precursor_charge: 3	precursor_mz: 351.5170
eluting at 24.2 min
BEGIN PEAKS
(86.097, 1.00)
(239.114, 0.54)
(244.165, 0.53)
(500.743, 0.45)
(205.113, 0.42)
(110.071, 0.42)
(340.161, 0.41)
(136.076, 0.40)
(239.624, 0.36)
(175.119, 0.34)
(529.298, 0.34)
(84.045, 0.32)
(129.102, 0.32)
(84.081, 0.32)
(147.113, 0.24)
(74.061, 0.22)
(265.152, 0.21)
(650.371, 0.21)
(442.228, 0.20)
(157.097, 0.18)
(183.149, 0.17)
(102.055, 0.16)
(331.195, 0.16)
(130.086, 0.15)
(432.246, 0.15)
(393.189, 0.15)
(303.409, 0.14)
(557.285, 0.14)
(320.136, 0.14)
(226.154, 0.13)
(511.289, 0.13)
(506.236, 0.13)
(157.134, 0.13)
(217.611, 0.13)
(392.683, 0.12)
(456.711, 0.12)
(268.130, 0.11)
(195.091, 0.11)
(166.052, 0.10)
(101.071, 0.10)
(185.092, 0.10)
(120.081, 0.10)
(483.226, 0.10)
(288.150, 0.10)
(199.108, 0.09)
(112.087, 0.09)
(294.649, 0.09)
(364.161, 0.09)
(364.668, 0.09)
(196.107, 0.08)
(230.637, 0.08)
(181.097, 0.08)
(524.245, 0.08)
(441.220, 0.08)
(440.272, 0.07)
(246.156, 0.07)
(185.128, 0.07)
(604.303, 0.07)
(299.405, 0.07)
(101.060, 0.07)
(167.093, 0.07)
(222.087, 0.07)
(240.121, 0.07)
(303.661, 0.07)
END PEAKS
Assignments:
239.114: b2
244.165: y2
110.071: immonium H
340.161: b3
529.298: y5
129.102: y1-H2O
84.081: immonium K-NH3
147.113: y1
74.061: y1++
265.152: y5++
157.097: y3-H2O++
331.195: y3
130.086: y1-NH3
432.246: y4
226.154: y2-H2O
511.289: y5-H2O
506.236: b5-H2O
524.245: b5
Suggested sequence: THTPSPTSPK (0.99)
Monoisotopic mass: 1051.5298 Da
Precursor error: -0.6 ppm
Bonds covered: 7 of 9
Source protein: Adenylyl cyclase-associated protein 2 (Cap2, Q9CYT6)
Location: 304-313

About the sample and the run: This one is from Mus musculus. The sample: genotype: wild type. The proteins were cleaved with trypsin. MS/MS on Q Exactive Plus, fragmentation by HCD.